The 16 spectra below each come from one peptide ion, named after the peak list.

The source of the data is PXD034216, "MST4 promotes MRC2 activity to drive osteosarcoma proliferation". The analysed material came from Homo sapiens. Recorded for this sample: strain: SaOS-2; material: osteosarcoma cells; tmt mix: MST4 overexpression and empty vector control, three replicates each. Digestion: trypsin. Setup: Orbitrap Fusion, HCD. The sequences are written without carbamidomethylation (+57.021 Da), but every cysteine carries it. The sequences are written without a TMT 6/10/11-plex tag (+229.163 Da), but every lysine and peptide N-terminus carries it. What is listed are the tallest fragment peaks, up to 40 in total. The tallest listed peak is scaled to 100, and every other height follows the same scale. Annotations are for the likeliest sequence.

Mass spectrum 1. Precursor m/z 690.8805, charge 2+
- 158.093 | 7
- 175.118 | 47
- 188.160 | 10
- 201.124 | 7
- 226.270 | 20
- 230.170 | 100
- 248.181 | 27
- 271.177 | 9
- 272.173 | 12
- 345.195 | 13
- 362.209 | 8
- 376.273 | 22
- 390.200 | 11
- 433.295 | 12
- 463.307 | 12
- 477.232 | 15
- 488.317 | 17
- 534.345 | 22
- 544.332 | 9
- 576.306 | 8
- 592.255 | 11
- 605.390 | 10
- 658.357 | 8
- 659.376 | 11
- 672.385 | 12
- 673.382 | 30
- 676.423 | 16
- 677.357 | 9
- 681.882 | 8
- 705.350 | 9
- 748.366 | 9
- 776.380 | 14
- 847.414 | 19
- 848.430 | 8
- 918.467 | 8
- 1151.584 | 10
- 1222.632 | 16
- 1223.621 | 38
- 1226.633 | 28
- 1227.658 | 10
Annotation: 376.273: y(1) +K | 433.295: y(2) +G | 534.345: y(3) +T | 605.390: y(4) +A | 676.423: y(5) +A | 345.195: b(1) +D | 592.255: b(3) +CS | 705.350: b(4) +I | 776.380: b(5) +A | 847.414: b(6) +A | 477.232: a(2) | 681.882: prec-H2O^2+ | 230.170: tag ion
Rank 1: DCSIAATGK, probability 99%
Chemical formula: C52[13C]8H103N13[15N]2O19S
Mass error: -1.4 ppm
Intensity explained: 41%
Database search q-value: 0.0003
Protein match: Protein lin-37 homolog (LIN37, Q96GY3)
Taxon: Homo sapiens

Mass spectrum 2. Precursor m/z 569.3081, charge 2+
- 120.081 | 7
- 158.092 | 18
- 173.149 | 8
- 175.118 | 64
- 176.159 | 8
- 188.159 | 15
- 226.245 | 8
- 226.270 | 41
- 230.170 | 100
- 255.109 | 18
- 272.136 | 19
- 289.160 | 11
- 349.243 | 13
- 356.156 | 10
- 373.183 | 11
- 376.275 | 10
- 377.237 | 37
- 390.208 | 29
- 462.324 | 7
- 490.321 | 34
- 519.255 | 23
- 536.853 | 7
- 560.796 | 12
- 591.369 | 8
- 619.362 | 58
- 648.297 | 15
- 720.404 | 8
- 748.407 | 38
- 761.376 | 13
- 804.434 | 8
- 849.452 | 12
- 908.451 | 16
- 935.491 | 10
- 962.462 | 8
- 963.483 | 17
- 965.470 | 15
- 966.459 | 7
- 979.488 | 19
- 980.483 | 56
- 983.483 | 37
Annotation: 175.118: y(1) +R | 289.160: y(2) +N | 390.208: y(3) +T | 519.255: y(4) +E | 648.297: y(5) +E | 761.376: y(6) +L | 377.237: b(1) +F | 490.321: b(2) +L | 619.362: b(3) +E | 748.407: b(4) +E | 849.452: b(5) +T | 158.092: y(1)-NH3 | 272.136: y(2)-NH3 | 373.183: y(3)-NH3 | 349.243: a(1) | 462.324: a(2) | 591.369: a(3) | 560.796: prec-NH3^2+ | 120.081: imm(F) | 230.170: tag ion
Rank 1: FLEETNR, probability 99%
Chemical formula: C47[13C]4H81N12[15N]O16
Mass error: -1.1 ppm
Intensity explained: 62%
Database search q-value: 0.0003
Protein match: Cullin-4B (CUL4B, Q13620)
Taxon: Homo sapiens

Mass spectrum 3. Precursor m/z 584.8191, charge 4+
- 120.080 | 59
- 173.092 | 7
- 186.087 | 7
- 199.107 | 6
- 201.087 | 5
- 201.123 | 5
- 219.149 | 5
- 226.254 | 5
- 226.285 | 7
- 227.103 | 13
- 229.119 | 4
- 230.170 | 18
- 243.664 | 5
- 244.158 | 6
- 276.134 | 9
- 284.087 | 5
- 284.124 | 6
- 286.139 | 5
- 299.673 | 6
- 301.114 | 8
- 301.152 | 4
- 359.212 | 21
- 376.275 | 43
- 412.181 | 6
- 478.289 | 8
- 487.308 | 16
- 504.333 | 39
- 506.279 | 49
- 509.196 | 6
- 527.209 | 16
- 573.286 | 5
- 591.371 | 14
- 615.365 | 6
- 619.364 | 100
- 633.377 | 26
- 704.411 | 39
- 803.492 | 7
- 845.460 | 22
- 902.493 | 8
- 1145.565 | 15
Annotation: 376.275: y(1) +K | 504.333: y(2) +Q | 633.377: y(3) +E | 704.411: y(4) +A | 359.212: b(1) +E | 506.279: b(2) +F | 619.364: b(3) +L | 845.460: b(5) +PE | 1145.565: b(8) +GQD | 487.308: y(2)-NH3 | 244.158: y(2)-NH3^2+ | 615.365: y(3)-H2O | 478.289: a(2) | 591.371: a(3) | 173.092: internal AE-CO | 186.087: internal GQ | 199.107: internal PE-CO | 201.087: internal AE | 201.123: internal DI-CO | 227.103: internal PE | 229.119: internal DI | 276.134: internal GAF | 284.124: internal PEG | 286.139: internal DIG | 301.114: internal GQD | 412.181: internal PEGQ | 527.209: internal PEGQD | 120.080: imm(F) | 230.170: tag ion
Rank 1: EFLPEGQDIGAFVAEQK, probability 99%
Chemical formula: C101[13C]8H168N22[15N]2O32
Mass error: +0.3 ppm
Intensity explained: 90%
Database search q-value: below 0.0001
Protein match: Eukaryotic translation initiation factor 4 gamma 1 (EIF4G1, Q04637)
Taxon: Homo sapiens

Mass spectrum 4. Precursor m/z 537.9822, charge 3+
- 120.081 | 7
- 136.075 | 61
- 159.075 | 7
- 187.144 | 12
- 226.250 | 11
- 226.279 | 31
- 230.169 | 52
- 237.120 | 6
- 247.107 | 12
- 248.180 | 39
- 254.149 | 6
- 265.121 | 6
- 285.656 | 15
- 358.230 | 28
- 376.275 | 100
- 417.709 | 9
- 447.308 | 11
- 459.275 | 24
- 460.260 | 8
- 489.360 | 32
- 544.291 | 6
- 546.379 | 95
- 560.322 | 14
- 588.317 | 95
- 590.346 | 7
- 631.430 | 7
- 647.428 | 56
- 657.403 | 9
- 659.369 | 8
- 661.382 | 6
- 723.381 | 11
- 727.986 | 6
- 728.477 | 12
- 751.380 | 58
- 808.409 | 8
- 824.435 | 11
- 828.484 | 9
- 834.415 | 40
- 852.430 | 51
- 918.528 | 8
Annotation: 376.275: y(1) +K | 489.360: y(2) +L | 546.379: y(3) +G | 647.428: y(4) +T | 358.230: b(1) +Q | 459.275: b(2) +T | 588.317: b(3) +E | 751.380: b(4) +Y | 852.430: b(5) +T | 834.415: b(5)-H2O | 560.322: a(3) | 723.381: a(4) | 824.435: a(5) | 159.075: internal TG | 136.075: imm(Y) | 230.169: tag ion
Rank 1: QTEYTLTGLK, probability 99%
Chemical formula: C67[13C]8H124N14[15N]2O22
Mass error: -2.3 ppm
Intensity explained: 74%
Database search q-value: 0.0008
Protein match: Fibronectin type III and SPRY domain-containing protein 1 (FSD1, Q9BTV5)
Taxon: Homo sapiens

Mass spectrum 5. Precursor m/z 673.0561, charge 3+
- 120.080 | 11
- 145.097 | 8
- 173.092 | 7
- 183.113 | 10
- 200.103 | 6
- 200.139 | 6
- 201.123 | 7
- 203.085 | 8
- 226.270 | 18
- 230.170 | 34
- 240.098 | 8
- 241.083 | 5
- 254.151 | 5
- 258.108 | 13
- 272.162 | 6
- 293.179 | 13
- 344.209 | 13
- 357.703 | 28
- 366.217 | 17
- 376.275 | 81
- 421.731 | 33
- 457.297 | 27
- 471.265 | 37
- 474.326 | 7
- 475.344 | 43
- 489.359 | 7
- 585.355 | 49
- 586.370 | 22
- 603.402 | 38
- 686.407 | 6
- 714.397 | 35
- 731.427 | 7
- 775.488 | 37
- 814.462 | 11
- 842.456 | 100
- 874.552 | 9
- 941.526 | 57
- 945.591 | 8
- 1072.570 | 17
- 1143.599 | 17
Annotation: 376.275: y(1) +K | 475.344: y(2) +V | 603.402: y(3) +Q | 775.488: y(5) +TA | 874.552: y(6) +V | 945.591: y(7) +A | 344.209: b(1) +N | 457.297: b(2) +L | 585.355: b(3) +Q | 714.397: b(4) +E | 842.456: b(5) +Q | 941.526: b(6) +V | 1072.570: b(7) +M | 1143.599: b(8) +A | 586.370: y(3)-NH3 | 686.407: a(4) | 814.462: a(5) | 145.097: internal TA-CO | 173.092: internal TA | 183.113: internal VT-H2O | 200.103: internal AQ | 201.123: internal VT | 203.085: internal MA | 240.098: internal QE-H2O | 254.151: internal AVT-H2O | 258.108: internal QE | 272.162: internal AVT | 230.170: tag ion
Rank 1: NLQEQVMAVTAQVK, probability 99%
Chemical formula: C82[13C]8H155N21[15N]2O26S
Mass error: +1.1 ppm
Intensity explained: 78%
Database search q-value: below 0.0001
Protein match: Neuroguidin (NGDN, Q8NEJ9)
Taxon: Homo sapiens

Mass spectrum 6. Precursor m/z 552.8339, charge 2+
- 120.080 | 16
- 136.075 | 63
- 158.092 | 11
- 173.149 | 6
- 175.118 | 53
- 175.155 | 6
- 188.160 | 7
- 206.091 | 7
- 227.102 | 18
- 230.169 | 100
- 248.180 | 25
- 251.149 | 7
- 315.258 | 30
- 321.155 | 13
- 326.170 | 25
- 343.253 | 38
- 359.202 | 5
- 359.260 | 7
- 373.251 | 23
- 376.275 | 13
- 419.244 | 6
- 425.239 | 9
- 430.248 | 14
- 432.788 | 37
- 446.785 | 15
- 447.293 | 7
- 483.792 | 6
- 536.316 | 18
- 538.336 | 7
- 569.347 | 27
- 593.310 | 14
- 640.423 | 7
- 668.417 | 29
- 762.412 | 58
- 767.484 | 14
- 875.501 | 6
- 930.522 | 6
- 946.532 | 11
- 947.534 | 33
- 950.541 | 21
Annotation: 175.118: y(1) +R | 536.316: y(4) +VVY | 762.412: y(6) +PE | 343.253: b(1) +L | 569.347: b(3) +PE | 668.417: b(4) +V | 767.484: b(5) +V | 158.092: y(1)-NH3 | 321.155: y(2)-NH3 | 315.258: a(1) | 640.423: a(4) | 227.102: internal PE | 326.170: internal PEV | 425.239: internal PEVV | 136.075: imm(Y) | 230.169: tag ion
Rank 1: LPEVVYR, probability 98%
Chemical formula: C49[13C]4H86N11[15N]O13
Mass error: -0.8 ppm
Intensity explained: 63%
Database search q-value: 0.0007
Protein match: Peregrin (BRPF1, P55201)
Taxon: Homo sapiens

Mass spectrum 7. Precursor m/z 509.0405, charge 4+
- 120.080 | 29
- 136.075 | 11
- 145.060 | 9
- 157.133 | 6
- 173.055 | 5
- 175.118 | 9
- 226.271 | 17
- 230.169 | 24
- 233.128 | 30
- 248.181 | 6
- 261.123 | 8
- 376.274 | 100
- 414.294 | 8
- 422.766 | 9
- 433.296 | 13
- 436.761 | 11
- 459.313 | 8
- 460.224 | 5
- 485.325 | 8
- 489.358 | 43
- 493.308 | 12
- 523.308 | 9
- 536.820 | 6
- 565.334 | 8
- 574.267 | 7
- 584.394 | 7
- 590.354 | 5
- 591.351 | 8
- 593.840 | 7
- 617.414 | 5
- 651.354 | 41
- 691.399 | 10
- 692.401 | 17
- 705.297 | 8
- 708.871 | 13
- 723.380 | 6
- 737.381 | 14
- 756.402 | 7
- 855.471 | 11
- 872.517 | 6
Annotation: 376.274: y(1) +K | 489.358: y(2) +L | 617.414: y(4) +GA | 872.517: b(5) | 436.761: b(5)^2+ | 493.308: b(6)^2+ +L | 536.820: b(7)^2+ +S | 565.334: b(8)^2+ +G | 593.840: b(9)^2+ +G | 651.354: b(10)^2+ +D | 708.871: b(11)^2+ +D | 737.381: b(12)^2+ +G | 145.060: internal SG | 173.055: internal GD | 120.080: imm(F) | 230.169: tag ion
Rank 1: REPFLLSGGDDGALK, probability 99%
Chemical formula: C85[13C]8H151N21[15N]2O27
Mass error: -1.5 ppm
Intensity explained: 59%
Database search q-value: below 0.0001
Protein match: Glutamate-rich WD repeat-containing protein 1 (GRWD1, Q9BQ67)
Taxon: Homo sapiens

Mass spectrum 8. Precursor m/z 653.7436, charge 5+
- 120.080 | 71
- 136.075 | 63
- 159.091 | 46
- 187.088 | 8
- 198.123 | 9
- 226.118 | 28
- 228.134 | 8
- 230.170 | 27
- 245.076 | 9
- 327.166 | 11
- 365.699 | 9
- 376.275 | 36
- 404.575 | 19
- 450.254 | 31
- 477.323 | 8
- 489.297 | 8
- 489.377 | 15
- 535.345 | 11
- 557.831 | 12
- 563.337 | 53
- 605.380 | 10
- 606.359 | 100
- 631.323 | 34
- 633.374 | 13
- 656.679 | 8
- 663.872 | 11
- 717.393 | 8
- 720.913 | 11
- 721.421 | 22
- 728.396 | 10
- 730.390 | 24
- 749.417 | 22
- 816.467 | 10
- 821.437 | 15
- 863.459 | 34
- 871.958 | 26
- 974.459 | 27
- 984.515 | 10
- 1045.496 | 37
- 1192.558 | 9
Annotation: 376.275: y(1) +K | 557.831: y(5)^2+ | 606.359: y(6)^2+ +P | 404.575: y(6)^3+ | 663.872: y(7)^2+ +D | 728.396: y(8)^2+ +E | 821.437: y(9)^2+ +W | 871.958: y(10)^2+ +T | 984.515: y(12)^2+ +PQ | 656.679: y(12)^3+ | 450.254: b(2) +GY | 563.337: b(3) +I | 749.417: b(4) +W | 863.459: b(5) +N | 535.345: a(3) | 721.421: a(4) | 198.123: internal PQ-CO | 226.118: internal PQ | 245.076: internal ED | 327.166: internal PQT | 136.075: imm(Y) | 159.091: imm(W) | 230.170: tag ion
Rank 1: GYIWNYGTLPQTWEDPHEKDK, probability 99%
Chemical formula: C143[13C]12H225N32[15N]3O42
Mass error: -1.3 ppm
Intensity explained: 66%
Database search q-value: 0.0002
Protein match: Inorganic pyrophosphatase 2, mitochondrial (PPA2, Q9H2U2)
Taxon: Homo sapiens

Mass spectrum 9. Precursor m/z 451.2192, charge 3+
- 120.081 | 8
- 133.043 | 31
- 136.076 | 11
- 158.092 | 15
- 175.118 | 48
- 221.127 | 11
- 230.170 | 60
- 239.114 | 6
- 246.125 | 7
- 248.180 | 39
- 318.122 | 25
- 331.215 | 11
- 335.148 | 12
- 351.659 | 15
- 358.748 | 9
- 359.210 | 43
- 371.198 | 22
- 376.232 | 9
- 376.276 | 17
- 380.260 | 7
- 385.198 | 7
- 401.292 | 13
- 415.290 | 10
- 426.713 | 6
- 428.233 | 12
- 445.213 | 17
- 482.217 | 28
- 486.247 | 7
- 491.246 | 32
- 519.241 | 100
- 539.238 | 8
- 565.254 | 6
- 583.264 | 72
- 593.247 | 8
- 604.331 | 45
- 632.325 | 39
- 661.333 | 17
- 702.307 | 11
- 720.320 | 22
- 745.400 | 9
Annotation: 175.118: y(1) +R | 335.148: y(2) +C | 482.217: y(3) +F | 583.264: y(4) +T | 720.320: y(5) +H | 359.210: b(1) +E | 519.241: b(2) +C | 632.325: b(3) +L | 385.198: b(4)^2+ +H | 158.092: y(1)-NH3 | 318.122: y(2)-NH3 | 565.254: y(4)-H2O | 702.307: y(5)-H2O | 351.659: y(5)-H2O^2+ | 426.713: b(5)-H2O^2+ | 331.215: a(1) | 491.246: a(2) | 604.331: a(3) | 445.213: prec-H2O^3+ | 239.114: internal HT | 120.081: imm(F) | 133.043: imm(C(cam)) | 230.170: tag ion
Rank 1: ECLHTFCR, probability 99%
Chemical formula: C54[13C]4H91N16[15N]O16S2
Mass error: -1.3 ppm
Intensity explained: 75%
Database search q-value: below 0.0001

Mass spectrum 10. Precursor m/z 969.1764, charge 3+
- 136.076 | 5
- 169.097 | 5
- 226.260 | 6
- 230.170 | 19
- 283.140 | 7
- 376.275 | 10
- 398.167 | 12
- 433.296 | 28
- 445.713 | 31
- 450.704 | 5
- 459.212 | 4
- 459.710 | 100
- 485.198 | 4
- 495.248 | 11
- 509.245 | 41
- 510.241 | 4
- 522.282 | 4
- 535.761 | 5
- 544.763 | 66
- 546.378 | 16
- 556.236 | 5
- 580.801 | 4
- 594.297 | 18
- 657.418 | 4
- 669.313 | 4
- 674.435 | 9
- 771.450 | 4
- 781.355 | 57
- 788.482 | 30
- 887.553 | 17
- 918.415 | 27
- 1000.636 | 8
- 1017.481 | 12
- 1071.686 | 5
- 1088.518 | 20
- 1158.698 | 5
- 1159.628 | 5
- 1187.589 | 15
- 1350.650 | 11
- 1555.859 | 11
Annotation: 376.275: y(1) +K | 433.296: y(2) +G | 546.378: y(3) +L | 674.435: y(4) +Q | 788.482: y(5) +N | 887.553: y(6) +V | 1000.636: y(7) +L | 1158.698: y(9) +SA | 1555.859: y(13) | 781.355: b(5) | 918.415: b(6) +H | 459.710: b(6)^2+ | 1017.481: b(7) +V | 509.245: b(7)^2+ | 1088.518: b(8) +A | 544.763: b(8)^2+ | 1187.589: b(9) +V | 594.297: b(9)^2+ | 1350.650: b(10) +Y | 657.418: y(4)-NH3 | 771.450: y(5)-NH3 | 450.704: b(6)-H2O^2+ | 535.761: b(8)-H2O^2+ | 169.097: internal PA | 283.140: internal PAN | 398.167: internal PAND | 485.198: internal PANDS | 556.236: internal PANDSA | 136.076: imm(Y) | 230.170: tag ion
Rank 1: YESGDHVAVYPANDSALVNQLGK, probability 99%
Chemical formula: C123[13C]8H203N31[15N]2O41
Mass error: +1.7 ppm
Intensity explained: 88%
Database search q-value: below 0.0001
Protein match: NADPH--cytochrome P450 reductase (POR, P16435)
Taxon: Homo sapiens

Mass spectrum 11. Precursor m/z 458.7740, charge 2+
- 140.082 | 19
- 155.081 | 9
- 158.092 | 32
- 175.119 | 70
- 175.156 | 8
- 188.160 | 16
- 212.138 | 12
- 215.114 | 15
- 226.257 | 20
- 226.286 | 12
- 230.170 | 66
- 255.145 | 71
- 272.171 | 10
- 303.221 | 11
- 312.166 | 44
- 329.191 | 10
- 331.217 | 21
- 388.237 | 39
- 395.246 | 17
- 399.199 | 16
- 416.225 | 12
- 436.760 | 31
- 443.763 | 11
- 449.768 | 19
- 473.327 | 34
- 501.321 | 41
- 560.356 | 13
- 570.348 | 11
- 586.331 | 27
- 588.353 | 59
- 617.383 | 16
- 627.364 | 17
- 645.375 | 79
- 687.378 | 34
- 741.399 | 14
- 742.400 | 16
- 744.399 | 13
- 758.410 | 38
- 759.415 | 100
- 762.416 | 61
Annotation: 175.119: y(1) +R | 272.171: y(2) +P | 329.191: y(3) +G | 416.225: y(4) +S | 586.331: y(6) +GL | 331.217: b(1) +T | 388.237: b(2) +G | 501.321: b(3) +L | 588.353: b(4) +S | 645.375: b(5) +G | 158.092: y(1)-NH3 | 255.145: y(2)-NH3 | 312.166: y(3)-NH3 | 399.199: y(4)-NH3 | 570.348: b(4)-H2O | 627.364: b(5)-H2O | 303.221: a(1) | 473.327: a(3) | 560.356: a(4) | 617.383: a(5) | 449.768: prec-H2O^2+ | 155.081: internal GP | 230.170: tag ion
Rank 1: TGLSGPR, probability 99%
Chemical formula: C36[13C]4H70N11[15N]O12
Mass error: -0.7 ppm
Intensity explained: 62%
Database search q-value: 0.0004
Protein match: Autophagy-related protein 2 homolog A (ATG2A, Q2TAZ0)
Taxon: Homo sapiens

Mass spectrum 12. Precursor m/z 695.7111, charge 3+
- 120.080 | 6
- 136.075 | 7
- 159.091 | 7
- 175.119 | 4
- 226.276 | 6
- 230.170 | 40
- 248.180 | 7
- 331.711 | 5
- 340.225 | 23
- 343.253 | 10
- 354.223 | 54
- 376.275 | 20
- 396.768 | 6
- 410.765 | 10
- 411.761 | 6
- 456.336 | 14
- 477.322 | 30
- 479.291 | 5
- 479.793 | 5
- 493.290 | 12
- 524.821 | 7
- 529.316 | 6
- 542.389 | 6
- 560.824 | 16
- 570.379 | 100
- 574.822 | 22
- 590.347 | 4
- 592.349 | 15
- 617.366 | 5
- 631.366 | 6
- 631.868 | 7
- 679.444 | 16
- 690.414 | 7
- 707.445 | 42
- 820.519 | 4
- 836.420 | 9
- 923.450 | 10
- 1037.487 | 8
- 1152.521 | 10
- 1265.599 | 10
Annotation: 376.275: y(1) +K | 477.322: y(2) +T | 592.349: y(3) +D | 836.420: y(5) +ED | 923.450: y(6) +S | 1037.487: y(7) +N | 1152.521: y(8) +D | 1265.599: y(9) +L | 343.253: b(1) +L | 456.336: b(2) +L | 570.379: b(3) +N | 707.445: b(4) +H | 354.223: b(4)^2+ | 820.519: b(5) +I | 410.765: b(5)^2+ | 524.821: b(7)^2+ +LD | 690.414: b(4)-NH3 | 542.389: a(3) | 679.444: a(4) | 230.170: tag ion
Rank 1: LLNHILDNSEDDTK, probability 99%
Chemical formula: C84[13C]8H151N21[15N]2O31
Mass error: -2.0 ppm
Intensity explained: 72%
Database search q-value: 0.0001
Protein match: Proteasome activator complex subunit 4 (PSME4, Q14997)
Taxon: Homo sapiens

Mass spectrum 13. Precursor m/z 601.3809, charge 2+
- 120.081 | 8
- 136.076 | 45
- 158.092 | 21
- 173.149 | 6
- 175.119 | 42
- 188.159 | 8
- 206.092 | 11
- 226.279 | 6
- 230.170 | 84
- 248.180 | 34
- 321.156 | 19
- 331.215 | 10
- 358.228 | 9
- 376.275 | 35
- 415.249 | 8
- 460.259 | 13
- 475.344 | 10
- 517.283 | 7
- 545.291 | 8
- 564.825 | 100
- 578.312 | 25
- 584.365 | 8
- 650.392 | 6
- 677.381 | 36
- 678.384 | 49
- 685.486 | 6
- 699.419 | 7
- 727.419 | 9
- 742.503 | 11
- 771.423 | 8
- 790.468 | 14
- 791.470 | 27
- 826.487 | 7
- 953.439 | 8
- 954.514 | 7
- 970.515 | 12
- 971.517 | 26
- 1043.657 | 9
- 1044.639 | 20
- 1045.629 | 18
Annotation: 376.275: y(1) +K | 475.344: y(2) +V | 685.486: y(4) +PI | 742.503: y(5) +G | 331.215: b(1) +T | 460.259: b(2) +E | 517.283: b(3) +G | 727.419: b(5) +PI | 826.487: b(6) +V | 230.170: tag ion
Rank 1: TEGPIVK, probability 90%
Chemical formula: C49[13C]8H98N10[15N]2O15
Mass error: -0.9 ppm
Intensity explained: 24%
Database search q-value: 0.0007
Protein match: Activity-dependent neuroprotector homeobox protein 2 (ADNP2, Q6IQ32)
Taxon: Homo sapiens

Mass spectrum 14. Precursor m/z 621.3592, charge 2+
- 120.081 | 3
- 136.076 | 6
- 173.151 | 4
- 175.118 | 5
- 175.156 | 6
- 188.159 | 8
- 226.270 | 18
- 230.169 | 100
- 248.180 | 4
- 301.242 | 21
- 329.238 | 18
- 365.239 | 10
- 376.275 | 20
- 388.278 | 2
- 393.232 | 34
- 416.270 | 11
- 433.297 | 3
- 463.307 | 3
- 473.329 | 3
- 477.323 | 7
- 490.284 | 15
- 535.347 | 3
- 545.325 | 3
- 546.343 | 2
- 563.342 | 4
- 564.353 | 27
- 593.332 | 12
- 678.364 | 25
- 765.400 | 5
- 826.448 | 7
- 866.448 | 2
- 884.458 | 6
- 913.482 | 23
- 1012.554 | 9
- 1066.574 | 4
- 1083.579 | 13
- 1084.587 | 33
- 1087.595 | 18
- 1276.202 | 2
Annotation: 376.275: y(1) +K | 477.323: y(2) +T | 564.353: y(3) +S | 826.448: y(5) +FD | 913.482: y(6) +S | 329.238: b(1) +V | 416.270: b(2) +S | 563.342: b(3) +F | 678.364: b(4) +D | 765.400: b(5) +S | 866.448: b(6) +T | 546.343: y(3)-H2O | 545.325: b(3)-H2O | 301.242: a(1) | 388.278: a(2) | 535.347: a(3) | 120.081: imm(F) | 230.169: tag ion
Rank 1: VSFDSTK, probability 99%
Chemical formula: C50[13C]8H94N10[15N]2O17
Mass error: -2.5 ppm
Intensity explained: 57%
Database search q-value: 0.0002
Protein match: A-kinase anchor protein 17A (AKAP17A, Q02040)
Taxon: Homo sapiens

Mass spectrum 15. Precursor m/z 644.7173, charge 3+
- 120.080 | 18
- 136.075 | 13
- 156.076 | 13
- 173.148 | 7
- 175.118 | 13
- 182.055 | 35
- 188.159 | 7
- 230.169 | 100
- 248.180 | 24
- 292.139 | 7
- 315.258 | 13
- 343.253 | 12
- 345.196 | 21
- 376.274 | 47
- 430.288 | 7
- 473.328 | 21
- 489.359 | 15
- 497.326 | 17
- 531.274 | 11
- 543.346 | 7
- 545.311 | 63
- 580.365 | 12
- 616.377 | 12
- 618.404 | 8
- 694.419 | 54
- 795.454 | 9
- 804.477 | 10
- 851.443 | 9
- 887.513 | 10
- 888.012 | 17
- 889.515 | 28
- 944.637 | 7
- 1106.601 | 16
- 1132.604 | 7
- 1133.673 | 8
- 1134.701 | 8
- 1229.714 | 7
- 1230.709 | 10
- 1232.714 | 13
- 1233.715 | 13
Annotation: 376.274: y(1) +K | 489.359: y(2) +I | 618.404: y(3) +E | 804.477: y(4) +W | 694.419: y(7)^2+ +PEK | 795.454: y(9)^2+ +SD | 343.253: b(1) +I | 430.288: b(2) +S | 545.311: b(3) +D | 315.258: a(1) | 230.169: tag ion
Rank 1: ISDPEKWEIK, probability 99%
Chemical formula: C81[13C]12H149N16[15N]3O24
Mass error: -1.9 ppm
Intensity explained: 47%
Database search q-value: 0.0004
Protein match: ATP-dependent RNA helicase DHX8 (DHX8, Q14562)
Taxon: Homo sapiens

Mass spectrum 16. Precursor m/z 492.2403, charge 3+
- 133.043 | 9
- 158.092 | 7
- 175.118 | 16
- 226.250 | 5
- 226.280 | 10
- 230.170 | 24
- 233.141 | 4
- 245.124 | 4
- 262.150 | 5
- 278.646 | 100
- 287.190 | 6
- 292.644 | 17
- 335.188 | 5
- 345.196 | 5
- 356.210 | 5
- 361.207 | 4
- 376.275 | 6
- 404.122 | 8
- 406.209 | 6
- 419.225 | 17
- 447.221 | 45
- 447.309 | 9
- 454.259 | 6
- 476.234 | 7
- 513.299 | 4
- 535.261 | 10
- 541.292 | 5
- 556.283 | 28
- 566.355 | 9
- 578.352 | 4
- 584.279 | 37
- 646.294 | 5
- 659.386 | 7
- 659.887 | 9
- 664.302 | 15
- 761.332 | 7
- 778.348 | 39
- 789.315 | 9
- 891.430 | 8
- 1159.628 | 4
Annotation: 175.118: y(1) +R | 262.150: y(2) +S | 535.261: y(4) +CL | 664.302: y(5) +E | 778.348: y(6) +N | 891.430: y(7) +I | 287.190: b(1) +G | 447.221: b(2) +C | 584.279: b(3) +H | 292.644: b(3)^2+ | 406.209: b(5)^2+ +IN | 158.092: y(1)-NH3 | 245.124: y(2)-NH3 | 646.294: y(5)-H2O | 419.225: a(2) | 556.283: a(3) | 404.122: internal NEC | 133.043: imm(C(cam)) | 230.170: tag ion
Rank 1: GCHINECLSR, probability 99%
Chemical formula: C56[13C]4H100N19[15N]O19S2
Mass error: -2.0 ppm
Intensity explained: 58%
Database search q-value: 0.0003
Protein match: Prolow-density lipoprotein receptor-related protein 1 (LRP1, Q07954)
Taxon: Homo sapiens